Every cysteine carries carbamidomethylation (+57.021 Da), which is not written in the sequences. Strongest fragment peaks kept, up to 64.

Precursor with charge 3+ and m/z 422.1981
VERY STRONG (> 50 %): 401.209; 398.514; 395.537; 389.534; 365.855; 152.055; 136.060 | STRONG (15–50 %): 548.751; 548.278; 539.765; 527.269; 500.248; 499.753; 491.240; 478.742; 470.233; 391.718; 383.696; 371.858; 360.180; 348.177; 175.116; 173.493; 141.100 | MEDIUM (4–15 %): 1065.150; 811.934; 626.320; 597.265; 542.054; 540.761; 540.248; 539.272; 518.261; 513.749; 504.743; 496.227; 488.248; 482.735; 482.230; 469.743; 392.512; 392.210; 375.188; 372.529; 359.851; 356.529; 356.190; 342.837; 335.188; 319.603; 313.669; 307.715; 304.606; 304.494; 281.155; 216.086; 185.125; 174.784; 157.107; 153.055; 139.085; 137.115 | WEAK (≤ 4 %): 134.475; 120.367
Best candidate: APSERRS(ph)PER
How sure: 95%
Next best: none close
Mass error: +0.3 ppm
Source protein: Ribonuclease 3 (DROSHA, Q9NRR4)
Protein's organism: Homo sapiens
Observed mass: 1263.572 Da
Interpreted peaks: 175.116 y1 | 401.209 y3 | 548.751 y8++ | 597.265 y9++ | 398.514 y9+++ | 157.107 y1-H2O | 470.233 y4-H3PO4 | 626.320 y5-H3PO4 | 313.669 y5-H3PO4++ | 391.718 y6-H3PO4++ | 496.227 y7-H2O++ | 499.753 y8-H3PO4++ | 539.765 y8-H2O++ | 540.248 y8-NH3++ | 548.278 y9-H3PO4++ | 383.696 b7-H3PO4++ | 141.100 a2 | 389.534 precursor-H3PO4+++ | 500.248 y8-H3PO4++ iso1

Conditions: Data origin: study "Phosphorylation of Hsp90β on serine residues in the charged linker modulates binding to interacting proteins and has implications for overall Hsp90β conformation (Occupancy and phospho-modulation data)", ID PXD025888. Species sampled: Homo sapiens. Instrument = Orbitrap Fusion.